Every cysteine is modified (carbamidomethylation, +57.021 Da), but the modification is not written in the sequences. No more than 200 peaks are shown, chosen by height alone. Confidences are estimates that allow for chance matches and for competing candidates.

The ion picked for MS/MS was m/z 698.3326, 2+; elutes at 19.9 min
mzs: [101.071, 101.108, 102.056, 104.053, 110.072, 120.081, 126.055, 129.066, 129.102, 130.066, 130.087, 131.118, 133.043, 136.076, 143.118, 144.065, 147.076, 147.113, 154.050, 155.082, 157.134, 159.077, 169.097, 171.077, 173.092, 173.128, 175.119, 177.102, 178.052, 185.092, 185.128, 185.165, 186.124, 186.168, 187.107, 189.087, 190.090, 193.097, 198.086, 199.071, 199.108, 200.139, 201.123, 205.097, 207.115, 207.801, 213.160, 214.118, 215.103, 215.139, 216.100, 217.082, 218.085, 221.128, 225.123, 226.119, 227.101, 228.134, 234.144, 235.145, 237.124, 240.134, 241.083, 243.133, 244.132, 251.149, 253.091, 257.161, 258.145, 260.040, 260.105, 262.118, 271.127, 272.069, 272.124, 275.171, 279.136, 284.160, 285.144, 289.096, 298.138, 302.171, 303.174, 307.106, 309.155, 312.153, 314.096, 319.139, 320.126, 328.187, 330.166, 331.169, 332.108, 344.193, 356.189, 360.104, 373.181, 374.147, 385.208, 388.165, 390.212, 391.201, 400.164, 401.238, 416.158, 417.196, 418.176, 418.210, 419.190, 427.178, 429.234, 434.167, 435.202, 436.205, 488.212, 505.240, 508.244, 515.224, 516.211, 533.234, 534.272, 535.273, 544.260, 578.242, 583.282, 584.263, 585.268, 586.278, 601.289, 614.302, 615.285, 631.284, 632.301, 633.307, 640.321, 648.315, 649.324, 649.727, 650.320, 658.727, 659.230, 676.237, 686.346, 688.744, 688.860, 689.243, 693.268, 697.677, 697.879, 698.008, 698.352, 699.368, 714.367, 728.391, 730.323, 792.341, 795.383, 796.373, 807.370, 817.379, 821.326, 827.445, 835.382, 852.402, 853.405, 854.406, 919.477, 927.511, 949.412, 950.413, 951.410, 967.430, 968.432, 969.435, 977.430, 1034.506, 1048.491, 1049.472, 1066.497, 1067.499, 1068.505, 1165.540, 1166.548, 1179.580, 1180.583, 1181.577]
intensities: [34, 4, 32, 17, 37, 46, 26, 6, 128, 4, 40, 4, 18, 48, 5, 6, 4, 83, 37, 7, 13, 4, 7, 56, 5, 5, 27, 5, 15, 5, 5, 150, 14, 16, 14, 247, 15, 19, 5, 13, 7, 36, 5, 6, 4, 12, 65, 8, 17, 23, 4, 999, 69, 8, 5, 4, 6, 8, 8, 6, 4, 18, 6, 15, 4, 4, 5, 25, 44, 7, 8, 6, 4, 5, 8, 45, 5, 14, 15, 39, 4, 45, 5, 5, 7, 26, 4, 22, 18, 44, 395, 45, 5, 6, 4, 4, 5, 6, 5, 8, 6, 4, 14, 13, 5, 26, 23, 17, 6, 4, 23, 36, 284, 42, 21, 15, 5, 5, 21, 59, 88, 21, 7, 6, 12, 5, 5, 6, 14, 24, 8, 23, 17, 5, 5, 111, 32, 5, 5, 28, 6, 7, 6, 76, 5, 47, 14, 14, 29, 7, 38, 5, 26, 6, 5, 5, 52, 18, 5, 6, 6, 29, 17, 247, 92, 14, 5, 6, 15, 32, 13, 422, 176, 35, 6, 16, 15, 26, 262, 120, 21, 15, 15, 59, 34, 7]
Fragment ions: y1 +K (147.113); y2 +Q (275.171); y3 +C (435.202); y4 +V (534.272); y5 +N (648.315); y6 +F (795.383); y7 +G (852.402); y8 +D (967.430); y9 +V (1066.497); y10 +I (1179.580); b2 +SE (217.082); b3 +I (330.166); b4 +V (429.234); b5 +D (544.260); y1-H2O (129.102); y1-NH3 (130.087); y2-H2O (257.161); y2-NH3 (258.145); y3-NH3 (418.176); y5-NH3 (631.284); y7-NH3 (835.382); y8-H2O (949.412); y9-H2O (1048.491); y9-NH3 (1049.472); b2-H2O (199.071); b3-H2O (312.153); a2 (189.087); a3 (302.171); a4 (401.238); internal GF-CO (177.102); internal IV-CO (185.165); internal NV-CO (186.124); internal VD-CO (187.107); internal GF (205.097); internal IV (213.160); internal NV (214.118); internal VD (215.103); internal EI-CO (215.139); internal EI-H2O (225.123); internal EI (243.133); internal VC (260.105); internal FN (262.118); internal VDG (272.124); internal CQ (289.096); internal GFN (319.139); internal DGF (320.126); internal IVD (328.187); internal NVC (374.147); internal IVDG (385.208); internal VCQ (388.165); internal GFNV (418.210); internal VDGF (419.190); internal DGFN (434.167); immonium Q (101.071); immonium K (101.108); immonium E (102.056); immonium F (120.081); immonium C(cam) (133.043); internal IV-CO M+1 (186.168); a2 M+1 (190.090); b2 M+1 (218.085); a3 M+1 (303.174); b3 M+1 (331.169); y3 M+1 (436.205); y4 M+1 (535.273); y5 M+1 (649.324); y7 M+1 (853.405); y7 M+2 (854.406); y8 M+1 (968.432); y8 M+2 (969.435); y9 M+1 (1067.499); y9 M+2 (1068.505); y10 M+1 (1180.583); y10 M+2 (1181.577)
Suggested sequence: SEIVDGFNVCQK
Reliability: firm
Other candidates: n/a
Monoisotopic mass: 1394.6500 Da | Share of listed intensity explained: 79% | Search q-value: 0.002 | From protein: Gamma-butyrobetaine dioxygenase (BBOX1, O75936) | Protein positions: 229-240 | Species: Homo sapiens | Neutral mass: 1394.651 Da | Peptide ends: one end was not made by the enzyme | Residues whose order the peaks leave open: S1-E2

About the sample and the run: This one is from Homo sapiens. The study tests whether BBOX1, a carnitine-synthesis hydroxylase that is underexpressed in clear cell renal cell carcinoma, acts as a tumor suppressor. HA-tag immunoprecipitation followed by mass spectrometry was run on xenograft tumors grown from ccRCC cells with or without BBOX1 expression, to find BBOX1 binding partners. The sample: material: cell-derived xenograft tumor; extract: HA-agarose immunoprecipitate, tryptic digest. Digestion of the proteins employed trypsin. MS/MS on Q Exactive HF, fragmentation by HCD.